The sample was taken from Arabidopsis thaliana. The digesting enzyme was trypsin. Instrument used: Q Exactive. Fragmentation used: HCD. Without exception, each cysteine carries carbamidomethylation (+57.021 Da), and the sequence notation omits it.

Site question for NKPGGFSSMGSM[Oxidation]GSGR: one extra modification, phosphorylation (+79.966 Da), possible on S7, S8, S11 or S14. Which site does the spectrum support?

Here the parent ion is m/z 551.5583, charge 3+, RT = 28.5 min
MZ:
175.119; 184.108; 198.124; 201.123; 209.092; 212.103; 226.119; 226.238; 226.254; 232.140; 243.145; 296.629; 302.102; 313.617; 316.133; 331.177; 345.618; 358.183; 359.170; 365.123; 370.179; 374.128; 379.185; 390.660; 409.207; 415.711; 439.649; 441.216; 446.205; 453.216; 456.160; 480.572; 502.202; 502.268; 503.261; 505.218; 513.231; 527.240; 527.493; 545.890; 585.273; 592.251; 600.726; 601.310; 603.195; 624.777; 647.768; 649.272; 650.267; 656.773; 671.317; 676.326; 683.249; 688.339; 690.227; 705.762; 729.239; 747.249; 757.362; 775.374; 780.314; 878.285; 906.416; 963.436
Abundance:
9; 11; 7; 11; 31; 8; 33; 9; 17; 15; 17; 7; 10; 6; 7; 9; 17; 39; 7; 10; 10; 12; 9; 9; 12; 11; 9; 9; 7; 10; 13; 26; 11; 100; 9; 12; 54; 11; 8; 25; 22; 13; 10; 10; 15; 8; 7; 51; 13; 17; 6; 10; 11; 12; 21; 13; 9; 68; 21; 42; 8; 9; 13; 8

Assigned site S14: NKPGGFSSMGSM[Oxidation]GS[Phospho]GR. Looking at y5^2+ at 302.102, y4 at 456.160 and y5 at 603.195, the match is with S14, not with S11. Ion evidence (y6 at 690.227, y7 at 747.249 and b8 at 775.374) fits S14, not S8. Putting the modification on S14 matches y6 at 690.227, y7 at 747.249 and b8 at 775.374; putting it on S7 does not.

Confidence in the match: near certain, 99%
Peak labels: 175.119 is y1, 232.140 is y2, 456.160 is y4, 603.195 is y5, 302.102 is y5^2+, 690.227 is y6, 345.618 is y6^2+, 747.249 is y7, 374.128 is y7^2+, 878.285 is y8, 439.649 is y8^2+, 705.762 is y14^2+, 243.145 is b2, 601.310 is b6, 688.339 is b7, 775.374 is b8, 906.416 is b9, 963.436 is b10, 358.183 is y4-H3PO4, 505.218 is y5-H3PO4, 592.251 is y6-H3PO4, 296.629 is y6-H3PO4^2+, 313.617 is y6-CH4SO^2+, 649.272 is y7-H3PO4, 683.249 is y7-CH4SO, 729.239 is y7-H2O, 365.123 is y7-H2O^2+, 780.314 is y8-H3PO4, 390.660 is y8-H3PO4^2+, 656.773 is y14-H3PO4^2+, 226.119 is b2-NH3, 671.317 is b7-NH3, 757.362 is b8-H2O, 379.185 is b8-H2O^2+, 212.103 is internal PGG, 359.170 is internal PGGF, 446.205 is internal PGGFS